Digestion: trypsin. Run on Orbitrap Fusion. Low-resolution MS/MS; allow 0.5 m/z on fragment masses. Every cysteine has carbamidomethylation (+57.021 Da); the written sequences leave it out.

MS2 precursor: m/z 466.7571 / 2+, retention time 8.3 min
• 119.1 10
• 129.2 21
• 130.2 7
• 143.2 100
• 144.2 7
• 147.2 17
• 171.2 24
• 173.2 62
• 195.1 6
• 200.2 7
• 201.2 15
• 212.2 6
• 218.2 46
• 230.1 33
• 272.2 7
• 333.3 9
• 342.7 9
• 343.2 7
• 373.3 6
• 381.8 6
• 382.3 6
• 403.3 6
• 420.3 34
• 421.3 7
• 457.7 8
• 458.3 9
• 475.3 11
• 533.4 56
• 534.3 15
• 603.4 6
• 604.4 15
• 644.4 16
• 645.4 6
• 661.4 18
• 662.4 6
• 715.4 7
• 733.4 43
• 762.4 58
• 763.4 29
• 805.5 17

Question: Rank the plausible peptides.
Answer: GITQISDAK - 99%

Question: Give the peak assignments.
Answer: 129.2 = y1-H2O; 143.2 = a2; 147.2 = y1; 171.2 = b2; 200.2 = y2-H2O; 201.2 = y2-NH3; 218.2 = y2; 272.2 = b3; 333.3 = y3; 381.8 = y7²⁺; 382.3 = b4-H2O; 403.3 = y4-NH3; 420.3 = y4; 421.3 = y4+i; 457.7 = precursor-H2O²⁺; 533.4 = y5; 534.3 = y5+i; 644.4 = y6-NH3; 645.4 = y6-NH3+i; 661.4 = y6; 662.4 = y6+i; 715.4 = b7; 762.4 = y7; 763.4 = y7+i

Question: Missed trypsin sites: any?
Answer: There are none.